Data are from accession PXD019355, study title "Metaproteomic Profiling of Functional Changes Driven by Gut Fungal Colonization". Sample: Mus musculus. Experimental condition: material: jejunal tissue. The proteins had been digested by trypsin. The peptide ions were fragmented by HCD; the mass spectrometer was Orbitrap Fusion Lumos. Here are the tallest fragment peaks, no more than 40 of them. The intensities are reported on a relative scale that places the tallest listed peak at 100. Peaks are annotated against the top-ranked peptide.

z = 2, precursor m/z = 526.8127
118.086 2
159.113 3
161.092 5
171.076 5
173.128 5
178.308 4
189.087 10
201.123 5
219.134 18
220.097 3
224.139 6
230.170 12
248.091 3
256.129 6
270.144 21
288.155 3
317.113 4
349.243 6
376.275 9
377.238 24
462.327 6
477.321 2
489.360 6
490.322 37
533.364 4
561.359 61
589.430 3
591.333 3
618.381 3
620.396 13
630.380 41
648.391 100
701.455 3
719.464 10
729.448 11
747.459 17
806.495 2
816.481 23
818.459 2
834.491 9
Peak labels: 118.086 y1 +V | 219.134 y2 +T | 377.238 b1 +(tmt)-F | 490.322 b2 +L | 561.359 b3 +A | 648.391 b4 +S | 747.459 b5 +V | 834.491 b6 +S | 201.123 y2-H2O | 288.155 y3-H2O | 630.380 b4-H2O | 729.448 b5-H2O | 816.481 b6-H2O | 349.243 a1 | 462.327 a2 | 533.364 a3 | 620.396 a4 | 719.464 a5 | 806.495 a6 | 161.092 int(ST-CO) | 171.076 int(ST-H2O) | 189.087 int(ST) | 230.170 whole tag
Peptide: (tmt)-FLASVSTV
Assignment confidence: about even, 50%
Could also be: (tmt)-FIASVSTV - about even, 50%
I/L variants: identical fragment masses.